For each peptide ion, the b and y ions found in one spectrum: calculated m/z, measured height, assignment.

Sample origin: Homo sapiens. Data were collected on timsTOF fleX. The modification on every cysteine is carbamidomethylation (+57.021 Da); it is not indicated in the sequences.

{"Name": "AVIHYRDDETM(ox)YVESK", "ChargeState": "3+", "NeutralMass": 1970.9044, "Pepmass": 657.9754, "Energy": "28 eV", "mz_array": [674.304, 772.355, 776.335, 844.865, 869.891, 901.407, 1002.445], "intensity_array": [64, 63, 100, 89, 72, 80, 29], "assignment": ["b11^2+", "y6", "y12^2+", "y13^2+", "b14^2+", "y14^2+", "y8"]}

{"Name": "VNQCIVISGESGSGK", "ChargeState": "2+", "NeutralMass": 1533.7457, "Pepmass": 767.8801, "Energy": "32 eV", "mz_array": [435.220, 502.208, 621.284, 708.316, 714.360, 821.400, 920.468, 1193.583], "intensity_array": [31, 56, 54, 100, 43, 41, 59, 53], "assignment": ["y5", "b4", "y7", "y8", "b6", "y9", "y10", "y12"]}

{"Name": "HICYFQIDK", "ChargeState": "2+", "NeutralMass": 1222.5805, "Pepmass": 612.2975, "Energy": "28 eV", "mz_array": [251.150, 375.224, 503.282, 574.244, 650.351, 721.313, 813.414, 849.371, 962.455, 973.445, 1077.482, 1086.529], "intensity_array": [66, 56, 43, 44, 60, 52, 66, 27, 45, 58, 100, 50], "assignment": ["b2", "y3", "y4", "b4", "y5", "b5", "y6", "b6", "b7", "y7", "b8", "y8"]}

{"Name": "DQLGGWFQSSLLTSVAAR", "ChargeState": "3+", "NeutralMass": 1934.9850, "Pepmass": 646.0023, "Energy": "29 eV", "mz_array": [302.674, 357.177, 359.216, 416.262, 471.220, 503.294, 604.341, 640.354, 657.299, 717.425, 804.367, 830.509, 846.957, 917.541, 932.426, 1004.573, 1106.490, 1219.574, 1332.658], "intensity_array": [63, 56, 100, 48, 57, 54, 84, 57, 24, 74, 53, 32, 63, 9, 10, 61, 48, 10, 32], "assignment": ["y6^2+", "b3", "y7^2+", "y4", "b5", "y5", "y6", "y12^2+", "b6", "y7", "b7", "y8", "y16^2+", "y9", "b8", "y10", "b10", "b11", "b12"]}

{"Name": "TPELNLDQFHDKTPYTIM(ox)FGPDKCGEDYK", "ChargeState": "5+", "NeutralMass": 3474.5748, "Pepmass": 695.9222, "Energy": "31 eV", "mz_array": [310.176, 328.150, 554.246, 555.277, 584.751, 611.267, 655.804, 658.285, 719.852, 731.802, 770.376, 771.298, 783.388, 788.345, 838.868, 900.434, 911.447, 950.957, 968.926, 1014.420, 1111.472], "intensity_array": [42, 60, 38, 100, 61, 54, 25, 62, 88, 32, 77, 15, 23, 34, 11, 41, 36, 39, 11, 64, 58], "assignment": ["y2", "b3", "y4", "b5", "y10^2+", "y5", "b11^2+", "y11^2+", "b12^2+", "y12^2+", "b13^2+", "y6", "b7", "y13^2+", "y14^2+", "b15^2+", "b8", "b16^2+", "y16^2+", "y8", "y9"]}

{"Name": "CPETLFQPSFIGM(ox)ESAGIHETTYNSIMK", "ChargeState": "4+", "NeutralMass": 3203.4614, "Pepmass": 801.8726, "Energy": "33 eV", "mz_array": [478.269, 601.265, 748.333, 876.392, 942.927, 999.469, 1165.046], "intensity_array": [39, 68, 9, 65, 100, 73, 39], "assignment": ["y4", "b5", "b6", "b7", "y17^2+", "y18^2+", "y21^2+"]}

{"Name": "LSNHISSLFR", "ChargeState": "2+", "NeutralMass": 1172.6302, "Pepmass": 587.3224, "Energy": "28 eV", "mz_array": [322.187, 452.225, 565.309, 609.336, 652.341, 722.420, 852.457, 859.478, 973.521, 999.526, 1060.553], "intensity_array": [32, 55, 49, 100, 42, 40, 19, 17, 26, 39, 28], "assignment": ["y2", "b4", "b5", "y5", "b6", "y6", "b8", "y7", "y8", "b9", "y9"]}

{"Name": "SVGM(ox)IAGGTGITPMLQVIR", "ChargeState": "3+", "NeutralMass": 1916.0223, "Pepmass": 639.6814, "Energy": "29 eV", "mz_array": [387.271, 391.165, 428.757, 479.281, 504.249, 515.330, 575.286, 628.414, 632.307, 689.329, 707.398, 759.455, 763.940, 790.376, 837.458, 847.398, 856.507, 865.968, 957.555, 960.482, 1061.530, 1228.708, 1289.623], "intensity_array": [28, 23, 33, 30, 33, 26, 30, 33, 21, 5, 19, 25, 31, 9, 24, 70, 100, 29, 57, 33, 35, 4, 14], "assignment": ["y3", "b4", "y7^2+", "y8^2+", "b5", "y4", "b6", "y5", "b7", "b8", "y14^2+", "y6", "y15^2+", "b9", "y16^2+", "b10", "y7", "y17^2+", "y8", "b11", "b12", "y11", "b14"]}

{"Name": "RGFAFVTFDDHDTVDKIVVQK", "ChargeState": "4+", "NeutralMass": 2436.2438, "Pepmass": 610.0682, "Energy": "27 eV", "mz_array": [390.214, 432.235, 473.308, 579.304, 586.392, 647.304, 678.372, 698.875, 714.487, 755.341, 756.389, 779.420, 829.514, 829.923, 862.389, 880.447, 926.437, 928.583, 929.981, 1032.513, 1041.515, 1144.657], "intensity_array": [34, 28, 29, 37, 21, 39, 40, 49, 27, 25, 39, 100, 5, 66, 35, 29, 5, 29, 54, 65, 25, 21], "assignment": ["b7^2+", "b4", "y4", "b5", "y5", "b11^2+", "b6", "y12^2+", "y6", "b13^2+", "y13^2+", "b7", "y7", "y14^2+", "b15^2+", "y15^2+", "b16^2+", "y8", "y16^2+", "b18^2+", "b9", "y10"]}

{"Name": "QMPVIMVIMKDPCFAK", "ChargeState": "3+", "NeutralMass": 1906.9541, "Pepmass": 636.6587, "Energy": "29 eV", "mz_array": [365.218, 555.278, 622.302, 670.332, 726.874, 737.329, 776.408, 824.935, 865.424, 890.455, 996.464, 1109.548, 1208.617, 1339.657], "intensity_array": [49, 100, 75, 75, 82, 100, 88, 72, 72, 94, 49, 27, 75, 67], "assignment": ["y3", "y9^2+", "y5", "y11^2+", "y12^2+", "y6", "y13^2+", "y14^2+", "y7", "y15^2+", "y8", "y9", "y10", "y11"]}

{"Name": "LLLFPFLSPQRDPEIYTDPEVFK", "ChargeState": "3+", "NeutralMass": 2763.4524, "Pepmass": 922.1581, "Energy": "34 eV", "mz_array": [227.175, 340.259, 487.328, 556.287, 619.345, 835.420, 844.533, 883.996, 917.455, 931.565, 960.971, 998.483, 1073.565, 1091.047, 1111.567, 1139.573, 1186.612, 1213.107, 1236.146, 1269.649], "intensity_array": [61, 18, 60, 67, 35, 40, 21, 39, 41, 20, 20, 40, 15, 58, 44, 100, 47, 26, 69, 51], "assignment": ["b2", "b3", "b4", "y9^2+", "y5", "y7", "b7", "b15^2+", "y15^2+", "b8", "y16^2+", "y8", "b18^2+", "y18^2+", "y9", "y19^2+", "b20^2+", "y20^2+", "b21^2+", "y21^2+"]}

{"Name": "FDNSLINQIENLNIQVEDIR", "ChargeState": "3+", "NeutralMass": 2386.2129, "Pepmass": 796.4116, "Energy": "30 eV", "mz_array": [380.203, 403.230, 532.273, 577.262, 631.341, 671.852, 690.346, 759.400, 804.389, 849.444, 872.484, 905.987, 986.527, 1045.531, 1120.579, 1213.654], "intensity_array": [100, 28, 54, 33, 86, 49, 51, 62, 62, 78, 62, 27, 81, 32, 53, 52], "assignment": ["y6^2+", "y3", "y4", "b5", "y5", "y11^2+", "b6", "y6", "b7", "y14^2+", "y7", "y15^2+", "y8", "b9", "y19^2+", "y10"]}